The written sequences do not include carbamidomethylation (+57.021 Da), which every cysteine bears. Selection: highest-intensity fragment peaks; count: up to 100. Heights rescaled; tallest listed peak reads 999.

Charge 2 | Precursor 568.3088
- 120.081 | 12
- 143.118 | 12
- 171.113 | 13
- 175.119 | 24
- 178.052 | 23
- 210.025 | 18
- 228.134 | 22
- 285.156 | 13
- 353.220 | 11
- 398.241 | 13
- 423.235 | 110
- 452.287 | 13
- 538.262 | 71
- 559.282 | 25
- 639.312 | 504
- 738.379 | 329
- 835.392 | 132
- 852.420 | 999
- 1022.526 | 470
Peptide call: LGINVTDFTR
Estimated confidence: 99%
Elemental formula: C50H82N14O16 | Calculated mass: 1134.6033 Da | Matched intensity: 97% | Bonds covered: 8 of 9 | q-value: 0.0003 | From protein: Myosin-9 (MYH9, P35579) | Taxon: Homo sapiens | Peptide ends: one end was not made by the enzyme
Matched peaks:
- imm. F, 120.081
- a2, 143.118
- b2, 171.113
- y1, 175.119
- int. IN, 228.134
- int. GIN, 285.156
- b4, 398.241
- y3, 423.235
- y4, 538.262
- y5, 639.312
- y6, 738.379
- y7-NH3, 835.392
- y7, 852.420
- y9, 1022.526

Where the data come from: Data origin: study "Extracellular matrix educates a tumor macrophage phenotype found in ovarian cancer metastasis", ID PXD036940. The sample derives from Homo sapiens. Digestion was done with trypsin. Data acquired on Q Exactive.